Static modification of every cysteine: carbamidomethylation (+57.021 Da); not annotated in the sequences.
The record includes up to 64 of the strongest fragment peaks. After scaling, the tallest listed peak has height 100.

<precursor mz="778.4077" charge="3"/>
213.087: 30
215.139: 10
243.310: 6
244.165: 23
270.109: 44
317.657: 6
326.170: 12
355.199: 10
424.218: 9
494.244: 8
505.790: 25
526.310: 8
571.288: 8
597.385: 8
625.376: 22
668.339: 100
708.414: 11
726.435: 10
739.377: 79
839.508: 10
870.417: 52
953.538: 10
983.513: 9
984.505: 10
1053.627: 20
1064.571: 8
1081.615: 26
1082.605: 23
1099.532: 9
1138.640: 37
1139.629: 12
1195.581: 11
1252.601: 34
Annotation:
PD internal: 213.087
TL internal: 215.139
GPD internal: 270.109
PDL internal: 326.170
b7-NH3 2+: 355.199
y4: 424.218
b10 2+: 505.790
b5: 526.310
y5: 571.288
a6: 597.385
b6: 625.376
y6: 668.339
b7-H2O: 708.414
y7: 739.377
b8: 839.508
y8: 870.417
b11: 1081.615
b12: 1138.640
y11: 1195.581
y12: 1252.601
First choice: LRAGQVTLNGAGPDLMAPFGGYK
Certainty: 99%
Other candidates: -
Chemical formula: C104H165N29O30S
Explained intensity: 78%
Source protein: Aldehyde dehydrogenase (CCNA_00424, A0A0H3C6U9)
Position in protein: 425-447
Protein's organism: Caulobacter vibrioides
Stretches of unproven order: L1-Q5, T7-L8, N9-G10, P13-L15, G20-K23

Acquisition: Material from Caulobacter vibrioides was analysed. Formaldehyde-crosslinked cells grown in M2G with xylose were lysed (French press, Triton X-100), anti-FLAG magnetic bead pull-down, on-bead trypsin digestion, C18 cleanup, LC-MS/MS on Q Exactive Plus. Conditions of this sample: strain: NA1000 derivative; material: cells; extract: anti-FLAG co-immunoprecipitation after formaldehyde crosslinking. Proteolysis: trypsin. Fragmentation: HCD; instrument: Q Exactive Plus.